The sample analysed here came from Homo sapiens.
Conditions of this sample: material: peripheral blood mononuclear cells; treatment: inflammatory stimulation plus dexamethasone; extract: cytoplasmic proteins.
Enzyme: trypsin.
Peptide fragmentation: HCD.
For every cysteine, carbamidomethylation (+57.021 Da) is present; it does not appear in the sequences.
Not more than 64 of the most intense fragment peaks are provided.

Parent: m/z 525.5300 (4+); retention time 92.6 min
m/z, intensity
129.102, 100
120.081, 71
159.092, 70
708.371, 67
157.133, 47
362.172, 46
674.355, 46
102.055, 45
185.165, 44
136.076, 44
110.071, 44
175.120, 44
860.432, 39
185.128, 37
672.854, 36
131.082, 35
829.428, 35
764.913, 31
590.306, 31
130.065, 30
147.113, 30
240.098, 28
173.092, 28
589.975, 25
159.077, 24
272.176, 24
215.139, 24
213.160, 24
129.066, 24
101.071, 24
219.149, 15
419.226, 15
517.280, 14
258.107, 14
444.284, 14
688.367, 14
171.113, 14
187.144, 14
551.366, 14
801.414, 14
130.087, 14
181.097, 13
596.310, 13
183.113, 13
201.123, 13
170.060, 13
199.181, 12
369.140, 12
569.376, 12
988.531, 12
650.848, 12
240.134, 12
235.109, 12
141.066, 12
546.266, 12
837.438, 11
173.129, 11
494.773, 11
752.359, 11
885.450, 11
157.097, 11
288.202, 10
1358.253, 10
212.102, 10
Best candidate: IAEQELANLEKWKEQNR
Match probability: 99%
Monoisotopic mass: 2098.0807 Da; Mass error: +4.8 ppm; Matched intensity: 34%; Bond coverage: 10 of 16; Source protein: Epithelial-stromal interaction protein 1 (EPSTI1, Q96J88); Position in protein: 83-99; Species: Homo sapiens; Measured neutral mass: 2098.091 Da; Order not shown by the fragments: I1-A2, E3-Q4, N8-E10, E14-N16
Ion assignments:
  101.071 imm Q
  102.055 imm E
  157.133 a2
  159.092 imm W
  175.120 y1
  185.128 b2
  494.773 y7(2+)
  546.266 y4
  672.854 y10(2+)
  674.355 y5
  708.371 y11(2+)
  764.913 y12(2+)
  829.428 y13(2+)
  860.432 y6
  988.531 y7